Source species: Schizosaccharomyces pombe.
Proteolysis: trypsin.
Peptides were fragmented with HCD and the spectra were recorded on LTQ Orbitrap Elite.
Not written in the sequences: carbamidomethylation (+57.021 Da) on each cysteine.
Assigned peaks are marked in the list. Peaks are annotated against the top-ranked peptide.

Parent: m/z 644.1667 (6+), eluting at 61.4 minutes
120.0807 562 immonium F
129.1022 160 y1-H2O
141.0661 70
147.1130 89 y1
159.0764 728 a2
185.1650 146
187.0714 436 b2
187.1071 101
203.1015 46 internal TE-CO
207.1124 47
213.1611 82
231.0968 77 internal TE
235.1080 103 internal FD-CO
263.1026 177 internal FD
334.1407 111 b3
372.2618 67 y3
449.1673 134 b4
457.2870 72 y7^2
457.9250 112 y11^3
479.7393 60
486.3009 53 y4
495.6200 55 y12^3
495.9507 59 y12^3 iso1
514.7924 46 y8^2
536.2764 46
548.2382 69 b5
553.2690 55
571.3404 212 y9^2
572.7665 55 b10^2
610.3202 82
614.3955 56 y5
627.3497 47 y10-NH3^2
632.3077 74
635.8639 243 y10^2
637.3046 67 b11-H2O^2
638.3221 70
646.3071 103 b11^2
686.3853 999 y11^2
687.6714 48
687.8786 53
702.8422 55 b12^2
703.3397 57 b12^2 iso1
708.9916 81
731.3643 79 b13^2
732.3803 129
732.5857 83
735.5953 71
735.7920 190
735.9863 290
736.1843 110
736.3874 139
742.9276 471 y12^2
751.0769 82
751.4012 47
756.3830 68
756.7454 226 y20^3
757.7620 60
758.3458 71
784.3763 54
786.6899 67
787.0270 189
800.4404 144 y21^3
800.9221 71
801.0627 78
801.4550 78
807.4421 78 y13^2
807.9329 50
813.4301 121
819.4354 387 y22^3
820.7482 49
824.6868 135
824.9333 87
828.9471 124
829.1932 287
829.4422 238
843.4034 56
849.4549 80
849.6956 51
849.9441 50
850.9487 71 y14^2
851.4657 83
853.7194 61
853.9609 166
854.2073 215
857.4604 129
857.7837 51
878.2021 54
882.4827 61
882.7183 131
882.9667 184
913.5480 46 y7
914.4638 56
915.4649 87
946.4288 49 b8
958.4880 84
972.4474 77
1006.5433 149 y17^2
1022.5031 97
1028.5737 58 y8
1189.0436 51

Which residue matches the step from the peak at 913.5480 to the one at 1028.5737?
Between the peaks lies a gap of 115.0257, matching aspartate (D), for which the residue mass is 115.0269.

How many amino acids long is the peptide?
Number of residues: 34.

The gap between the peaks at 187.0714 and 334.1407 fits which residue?
Peak-to-peak difference 147.0693; matches phenylalanine (F), residue mass 147.0684.

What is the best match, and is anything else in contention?
DAFDVNQRPTFLGMGAKPVDSELTELDIWKNPKK (confident, 99%)

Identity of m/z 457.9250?
The ion observed at m/z 457.9250 is y11^3. It represents the last 11 residues (TELDIWKNPKK), charge 3+.

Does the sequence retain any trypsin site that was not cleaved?
Missed cleavage count: 2; located after K30 and K33.

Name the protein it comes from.
Pre-mRNA-splicing factor cwf28 (cwf28, O43031), residues 214 to 247.